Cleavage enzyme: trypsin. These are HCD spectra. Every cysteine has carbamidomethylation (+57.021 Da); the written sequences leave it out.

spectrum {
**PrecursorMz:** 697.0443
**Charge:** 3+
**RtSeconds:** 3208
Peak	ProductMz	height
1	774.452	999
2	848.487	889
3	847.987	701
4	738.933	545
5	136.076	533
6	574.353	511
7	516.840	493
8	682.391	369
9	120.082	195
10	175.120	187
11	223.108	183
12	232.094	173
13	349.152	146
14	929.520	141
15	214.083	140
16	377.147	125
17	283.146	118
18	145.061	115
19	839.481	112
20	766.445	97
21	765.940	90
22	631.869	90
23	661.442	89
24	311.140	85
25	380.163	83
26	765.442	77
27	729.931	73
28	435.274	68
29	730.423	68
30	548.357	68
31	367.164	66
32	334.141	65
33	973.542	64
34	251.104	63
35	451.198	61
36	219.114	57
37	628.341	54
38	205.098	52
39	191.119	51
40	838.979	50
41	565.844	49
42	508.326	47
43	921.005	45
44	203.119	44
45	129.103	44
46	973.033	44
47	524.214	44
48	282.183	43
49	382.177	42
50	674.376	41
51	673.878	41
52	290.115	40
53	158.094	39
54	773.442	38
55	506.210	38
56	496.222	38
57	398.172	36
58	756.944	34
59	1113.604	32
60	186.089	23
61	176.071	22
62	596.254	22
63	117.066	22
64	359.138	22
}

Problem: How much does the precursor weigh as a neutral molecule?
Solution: 2088.111 Da. Working: subtract the proton mass 1.00728 from the m/z, then multiply by 3.

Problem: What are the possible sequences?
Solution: SGSYFALTDDSKRLILFR
Estimated probability: 99%

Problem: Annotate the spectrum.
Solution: 117.07 a2+; 120.08 immonium F; 136.08 immonium Y; 145.06 b2+; 158.09 y1-NH3+; 175.12 y1+; 191.12 int(FA-CO); 214.08 b3-H2O+; 219.11 int(FA); 223.11 int(SY-CO); 232.09 b3+; 251.10 int(SY); 283.15 int(YF-CO); 311.14 int(YF); 377.15 b4-H2O+; 380.16 int(SYF-H2O); 382.18 int(YFA); 398.17 int(SYF); 435.27 y3+; 508.33 y8-NH3++; 516.84 y8++; 524.21 b5-H2O+; 548.36 y4+; 565.84 y9-NH3++; 574.35 y9++; 631.87 y10++; 661.44 y5+; 673.88 y11-NH3++; 674.38 y11-NH3++ isotope; 682.39 y11++; 729.93 y12-H2O++; 730.42 y12-NH3++; 738.93 y12++; 765.44 y13-H2O++; 765.94 y13-NH3++; 766.45 y13-NH3++ isotope; 774.45 y13++; 838.98 y14-H2O++; 847.99 y14++; 848.49 y14++ isotope; 921.01 y15-NH3++; 929.52 y15++; 973.03 y16++; 973.54 y16++ isotope

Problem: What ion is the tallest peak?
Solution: m/z: 774.452 | Ion: y13++ | Description: the last 13 residues (ALTDDSKRLILFR), charge 2+